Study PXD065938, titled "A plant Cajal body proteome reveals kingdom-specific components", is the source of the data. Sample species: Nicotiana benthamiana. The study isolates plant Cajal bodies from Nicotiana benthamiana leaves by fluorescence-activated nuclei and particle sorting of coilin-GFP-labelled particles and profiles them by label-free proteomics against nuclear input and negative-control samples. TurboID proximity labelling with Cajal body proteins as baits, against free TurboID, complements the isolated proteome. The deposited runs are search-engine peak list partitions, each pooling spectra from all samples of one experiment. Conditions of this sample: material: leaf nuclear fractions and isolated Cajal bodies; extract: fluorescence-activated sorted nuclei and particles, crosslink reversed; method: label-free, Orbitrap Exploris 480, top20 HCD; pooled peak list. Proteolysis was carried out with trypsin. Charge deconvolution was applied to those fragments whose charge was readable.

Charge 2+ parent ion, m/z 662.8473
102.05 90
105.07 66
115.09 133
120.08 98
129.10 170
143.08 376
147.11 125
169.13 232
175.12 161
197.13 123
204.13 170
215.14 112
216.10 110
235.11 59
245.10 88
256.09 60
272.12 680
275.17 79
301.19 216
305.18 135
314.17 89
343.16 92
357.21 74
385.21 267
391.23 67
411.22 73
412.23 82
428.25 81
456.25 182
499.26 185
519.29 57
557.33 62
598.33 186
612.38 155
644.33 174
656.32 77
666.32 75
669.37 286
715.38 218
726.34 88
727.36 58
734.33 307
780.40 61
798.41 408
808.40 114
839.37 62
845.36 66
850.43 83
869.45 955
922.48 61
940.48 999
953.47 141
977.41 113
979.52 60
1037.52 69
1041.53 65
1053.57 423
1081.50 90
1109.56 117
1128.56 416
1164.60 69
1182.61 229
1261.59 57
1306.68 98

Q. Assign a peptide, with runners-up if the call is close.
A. AAELAAEAVSHAGK
Est. probability: 99%

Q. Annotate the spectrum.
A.
imm(E): 102.05
a2: 115.09
y1-H2O: 129.10
b2: 143.08
y1: 147.11
y2: 204.13
b3: 272.12
y3: 275.17
int AEL: 314.17
int AAEA: 343.16
a4: 357.21
b4: 385.21
y4: 412.23
a5: 428.25
b5: 456.25
y5: 499.26
y6: 598.33
b7: 656.32
y7: 669.37
b8: 727.36
y8-H2O: 780.40
y8: 798.41
y9: 869.45
y10-H2O: 922.48
y10: 940.48
y11: 1053.57
y12-H2O: 1164.60
y12: 1182.61